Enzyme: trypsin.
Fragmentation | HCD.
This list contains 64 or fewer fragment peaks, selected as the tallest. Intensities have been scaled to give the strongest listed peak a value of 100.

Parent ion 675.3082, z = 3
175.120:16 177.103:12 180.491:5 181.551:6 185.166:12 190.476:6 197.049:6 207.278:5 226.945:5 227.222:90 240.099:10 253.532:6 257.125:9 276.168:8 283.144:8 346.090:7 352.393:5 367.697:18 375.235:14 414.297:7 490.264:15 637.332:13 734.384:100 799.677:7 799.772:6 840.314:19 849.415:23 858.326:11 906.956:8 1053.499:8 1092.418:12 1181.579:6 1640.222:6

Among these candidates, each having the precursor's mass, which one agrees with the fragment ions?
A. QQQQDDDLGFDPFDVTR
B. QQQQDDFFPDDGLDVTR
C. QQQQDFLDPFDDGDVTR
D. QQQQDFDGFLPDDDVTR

Selected: A, QQQQDDDLGFDPFDVTR.

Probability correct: 0.99
Fragment annotation:
734.384 y6
849.415 y7
840.314 b7-H2O
367.697 y6++
175.120 y1
490.264 y4
375.235 y3
637.332 y5
858.326 b7
240.099 b2-NH3
257.125 b2
1053.499 y9
276.168 y2
346.090 internal DDD